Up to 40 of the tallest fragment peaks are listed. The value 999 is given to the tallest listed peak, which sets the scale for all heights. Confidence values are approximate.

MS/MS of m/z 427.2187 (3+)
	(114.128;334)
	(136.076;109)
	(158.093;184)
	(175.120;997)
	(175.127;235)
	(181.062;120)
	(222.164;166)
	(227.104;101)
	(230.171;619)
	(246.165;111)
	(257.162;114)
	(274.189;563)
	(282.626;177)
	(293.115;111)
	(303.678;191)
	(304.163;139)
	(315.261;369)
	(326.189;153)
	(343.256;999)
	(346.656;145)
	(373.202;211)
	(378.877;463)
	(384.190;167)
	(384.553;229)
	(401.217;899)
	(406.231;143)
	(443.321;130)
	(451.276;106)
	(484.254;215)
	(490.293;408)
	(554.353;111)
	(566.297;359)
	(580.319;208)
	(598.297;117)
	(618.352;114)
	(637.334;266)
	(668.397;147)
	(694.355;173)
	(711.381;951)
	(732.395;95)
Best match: (tmt)-LM(ox)QNM(ox)PER 99%
Mods: a TMT 6/10/11-plex tag on the N-terminus, oxidation on M2 and oxidation on M5 | Formula: C49[13C]4H91N14[15N]O17S2 | Calculated mass: 1278.6263 Da | Error: +6.2 ppm | Matched intensity: 49% | Cleavages seen: 7 of 7 | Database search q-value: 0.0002 | Protein match: Large ribosomal subunit protein uL13 (rplM, B8FW04) | Position in protein: 92-99 | Observed mass: 1278.634 Da | Order not shown by the fragments: none
Fragment assignments: b1+ (343.256); y1+ (175.120); y3+ (401.217); cleaved tag (230.171); b2+ (490.293); a1+ (315.261); y4-CH4SO+ (484.254); y1-NH3+ (158.093); y3-NH3+ (384.190); b4-CH4SO+ (668.397); y2+ (304.163); y5-CH4SO+ (598.297); b3+ (618.352); b3-CH4SO+ (554.353); b4+ (732.395)

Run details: Organism of origin: Desulfitobacterium hafniense DCB-2. Recorded for this sample: strain: DCB-2; material: cells; extract: OFF-Gel peptide fraction; fraction: 07. Proteins were cut into peptides with trypsin. Note that the data were acquired on Orbitrap Fusion Lumos with HCD fragmentation.